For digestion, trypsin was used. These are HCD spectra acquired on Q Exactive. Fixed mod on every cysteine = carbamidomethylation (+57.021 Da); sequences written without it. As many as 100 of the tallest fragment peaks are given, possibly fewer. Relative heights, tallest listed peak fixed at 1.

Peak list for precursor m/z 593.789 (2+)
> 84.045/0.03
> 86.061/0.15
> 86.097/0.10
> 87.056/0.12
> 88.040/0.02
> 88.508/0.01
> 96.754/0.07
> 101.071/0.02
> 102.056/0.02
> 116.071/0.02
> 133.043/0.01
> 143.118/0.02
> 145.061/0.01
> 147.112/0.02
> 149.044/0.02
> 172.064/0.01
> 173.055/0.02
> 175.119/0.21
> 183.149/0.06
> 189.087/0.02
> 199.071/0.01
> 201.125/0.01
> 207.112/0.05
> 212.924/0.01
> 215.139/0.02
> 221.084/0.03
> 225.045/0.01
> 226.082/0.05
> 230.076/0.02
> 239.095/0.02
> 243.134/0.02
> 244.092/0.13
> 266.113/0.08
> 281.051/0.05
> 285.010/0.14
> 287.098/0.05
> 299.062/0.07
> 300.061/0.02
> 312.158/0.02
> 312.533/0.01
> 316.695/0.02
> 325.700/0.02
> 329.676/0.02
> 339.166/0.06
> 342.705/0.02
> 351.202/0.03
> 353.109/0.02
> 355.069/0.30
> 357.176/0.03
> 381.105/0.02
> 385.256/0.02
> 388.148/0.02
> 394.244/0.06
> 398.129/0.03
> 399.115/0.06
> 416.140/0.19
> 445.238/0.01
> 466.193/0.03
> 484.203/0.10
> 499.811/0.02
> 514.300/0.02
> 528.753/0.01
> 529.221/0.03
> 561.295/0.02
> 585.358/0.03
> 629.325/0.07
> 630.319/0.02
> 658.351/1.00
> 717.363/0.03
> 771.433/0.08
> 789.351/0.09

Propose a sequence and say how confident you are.
GDNEIPGLTDR
Confidence in the match: 0.99

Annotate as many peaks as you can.
y1 175.119 | y5 561.295 | y6 658.351 | y6(2+) 329.676 | y7 771.433 | b2 173.055 | b3 287.098 | b4 416.140 | b5 529.221 | b4-H2O 398.129 | b4-NH3 399.115 | a2 145.061 | int. LT 215.139 | int. NE-H2O 226.082 | int. DN 230.076 | int. EI 243.134 | int. NE 244.092 | int. NEI-H2O 339.166 | int. NEI 357.176 | E-H2O immonium 84.045 | L/I immonium 86.097 | N immonium 87.056 | D immonium 88.040 | E immonium 102.056

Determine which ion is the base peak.
The peak at m/z 658.351 is the ion y6, which here means the last 6 residues (PGLTDR), charge 1+.